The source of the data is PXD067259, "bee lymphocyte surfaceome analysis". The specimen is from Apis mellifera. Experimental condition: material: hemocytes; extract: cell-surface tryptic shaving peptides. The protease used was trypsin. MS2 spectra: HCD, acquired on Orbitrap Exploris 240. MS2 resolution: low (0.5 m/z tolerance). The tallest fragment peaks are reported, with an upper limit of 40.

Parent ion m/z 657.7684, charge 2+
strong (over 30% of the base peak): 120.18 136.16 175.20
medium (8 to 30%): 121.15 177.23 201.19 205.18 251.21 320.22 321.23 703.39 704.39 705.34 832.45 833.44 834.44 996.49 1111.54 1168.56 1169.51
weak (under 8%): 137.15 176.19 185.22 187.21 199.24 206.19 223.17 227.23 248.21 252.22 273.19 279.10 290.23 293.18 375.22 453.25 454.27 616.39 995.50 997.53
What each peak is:
175.20 y1
290.23 y2
453.25 y3
616.39 y4
703.39 y5
832.45 y6
995.50 y7
205.18 b2
320.22 b3
273.19 y2-17
187.21 b2-18
177.23 a2
136.16 Y immonium
Best hit: FGDYESYYDR (99%)
PTMs: none
Formula: C60H75N13O21
Mass error: +1.7 ppm
Bond coverage: 8 of 9
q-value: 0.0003
Source protein: RNA-binding protein lark isoform X1 (LOC551446, A0A7M7SRP1)
Measured neutral mass: 1313.522 Da
Residues whose order the peaks leave open: F1-G2